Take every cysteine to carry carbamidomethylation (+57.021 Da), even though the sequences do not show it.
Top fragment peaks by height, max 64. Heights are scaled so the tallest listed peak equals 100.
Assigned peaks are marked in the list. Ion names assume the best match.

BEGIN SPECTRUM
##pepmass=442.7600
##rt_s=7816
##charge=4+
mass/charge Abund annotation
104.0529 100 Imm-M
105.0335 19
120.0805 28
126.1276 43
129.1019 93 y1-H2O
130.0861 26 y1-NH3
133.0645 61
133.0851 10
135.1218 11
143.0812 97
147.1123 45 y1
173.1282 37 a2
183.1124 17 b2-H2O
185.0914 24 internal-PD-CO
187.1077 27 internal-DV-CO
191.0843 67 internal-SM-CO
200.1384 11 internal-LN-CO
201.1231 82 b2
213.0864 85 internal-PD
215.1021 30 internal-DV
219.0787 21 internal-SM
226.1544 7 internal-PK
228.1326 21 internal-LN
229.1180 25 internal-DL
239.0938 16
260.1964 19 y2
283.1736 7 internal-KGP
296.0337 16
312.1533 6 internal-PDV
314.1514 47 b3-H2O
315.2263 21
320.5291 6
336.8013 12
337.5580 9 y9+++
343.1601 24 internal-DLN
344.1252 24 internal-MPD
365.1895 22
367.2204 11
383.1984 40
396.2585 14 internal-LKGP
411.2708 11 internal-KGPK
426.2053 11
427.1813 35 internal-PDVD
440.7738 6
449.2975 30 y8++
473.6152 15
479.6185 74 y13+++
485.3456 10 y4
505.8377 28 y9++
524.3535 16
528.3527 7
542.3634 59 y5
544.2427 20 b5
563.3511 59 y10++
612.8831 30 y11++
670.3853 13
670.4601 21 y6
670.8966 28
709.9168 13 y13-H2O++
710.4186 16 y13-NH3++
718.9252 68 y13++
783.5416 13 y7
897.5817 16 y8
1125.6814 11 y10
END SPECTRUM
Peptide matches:
1. ISMPDVDLNLKGPKLK (weak)
2. ISMPDVDLNLKGPKIK (weak)
Measured neutral mass: 1767.011 Da

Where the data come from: Organism(s): Homo sapiens. Protein digestion was performed with trypsin. The technique used to fragment the peptides was HCD.